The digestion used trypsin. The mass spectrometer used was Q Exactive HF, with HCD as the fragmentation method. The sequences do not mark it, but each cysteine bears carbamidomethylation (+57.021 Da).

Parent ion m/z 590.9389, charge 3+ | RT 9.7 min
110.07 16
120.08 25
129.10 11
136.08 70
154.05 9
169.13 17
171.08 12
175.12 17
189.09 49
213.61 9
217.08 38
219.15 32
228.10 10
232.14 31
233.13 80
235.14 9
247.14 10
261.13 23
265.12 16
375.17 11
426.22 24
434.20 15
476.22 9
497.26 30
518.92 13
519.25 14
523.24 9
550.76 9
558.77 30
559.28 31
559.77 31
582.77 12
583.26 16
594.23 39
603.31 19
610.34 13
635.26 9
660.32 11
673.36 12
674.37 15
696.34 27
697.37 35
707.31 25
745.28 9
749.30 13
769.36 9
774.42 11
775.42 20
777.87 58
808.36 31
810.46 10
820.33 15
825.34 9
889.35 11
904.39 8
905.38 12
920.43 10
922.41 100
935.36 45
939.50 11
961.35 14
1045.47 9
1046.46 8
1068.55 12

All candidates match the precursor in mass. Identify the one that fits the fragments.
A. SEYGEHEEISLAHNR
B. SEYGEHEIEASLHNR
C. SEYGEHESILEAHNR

Option: A; peptide: SEYGEHEEISLAHNR. Matches (b and y ions) = 14 for A, 10 for B and 10 for C.

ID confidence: 99%
Assigned peaks: {"175.12": "y1", "426.22": "y3", "213.61": "y3^2+", "497.26": "y4", "610.34": "y5", "697.37": "y6", "810.46": "y7", "939.50": "y8", "1068.55": "y9", "603.31": "y10^2+", "696.34": "y12^2+", "777.87": "y13^2+", "518.92": "y13^3+", "217.08": "b2", "961.35": "b8", "769.36": "y13-NH3^2+", "189.09": "a2", "110.07": "Imm-H", "136.08": "Imm-Y", "519.25": "y13^3+ 13C"}